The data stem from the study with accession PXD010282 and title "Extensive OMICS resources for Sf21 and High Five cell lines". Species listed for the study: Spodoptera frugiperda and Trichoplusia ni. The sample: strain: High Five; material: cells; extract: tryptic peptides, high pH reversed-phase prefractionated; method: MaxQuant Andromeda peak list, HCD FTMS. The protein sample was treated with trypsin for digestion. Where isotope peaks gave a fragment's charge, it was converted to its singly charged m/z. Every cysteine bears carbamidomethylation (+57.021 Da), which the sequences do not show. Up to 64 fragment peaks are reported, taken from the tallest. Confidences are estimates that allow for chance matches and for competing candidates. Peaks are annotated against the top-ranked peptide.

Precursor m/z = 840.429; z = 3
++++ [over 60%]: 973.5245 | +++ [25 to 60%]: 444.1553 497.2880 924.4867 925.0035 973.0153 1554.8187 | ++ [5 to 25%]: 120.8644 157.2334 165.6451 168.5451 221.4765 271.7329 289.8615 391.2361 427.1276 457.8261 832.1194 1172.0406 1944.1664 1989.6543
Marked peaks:
y4 497.2880
y14 1554.8187
y17^2+ 924.4867
y18^2+ 973.0153
b4-H2O 444.1553
int(PPPV) 391.2361
Proposed peptide: DNMTIPPPVPNEIPVHVGDQPPR (confidence 60%)
Precursor neutral mass: 2518.265 Da